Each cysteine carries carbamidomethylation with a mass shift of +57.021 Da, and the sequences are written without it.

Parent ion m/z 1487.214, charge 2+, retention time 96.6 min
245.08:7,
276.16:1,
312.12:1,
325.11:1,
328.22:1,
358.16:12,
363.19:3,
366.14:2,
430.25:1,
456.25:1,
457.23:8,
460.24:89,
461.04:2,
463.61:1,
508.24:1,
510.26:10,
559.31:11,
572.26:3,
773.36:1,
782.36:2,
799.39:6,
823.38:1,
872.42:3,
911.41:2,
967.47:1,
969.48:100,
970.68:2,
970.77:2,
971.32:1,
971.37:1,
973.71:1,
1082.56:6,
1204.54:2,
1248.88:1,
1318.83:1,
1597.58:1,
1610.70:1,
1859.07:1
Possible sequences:
- DELVDNLEEFLDCSLVLPPSEVPSEK	almost certain, 99%
Modified residues: only the fixed ones
Bond coverage: 13 of 25
Organism: Felis catus
Precursor neutral mass: 2972.413 Da
Identified fragments:
276.16: y2
363.19: y3
460.24: y4
559.31: y5
872.42: y8
969.48: y9
1082.56: y10
245.08: b2
358.16: b3
457.23: b4
572.26: b5
799.39: b7
1204.54: b10
782.36: b7-NH3
911.41: b8-NH3
510.26: int. PPSEV

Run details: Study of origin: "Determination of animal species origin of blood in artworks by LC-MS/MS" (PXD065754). Sample conditions: extract: tryptic peptide digest. Protease for the digest: trypsin. Data were collected on timsTOF HT.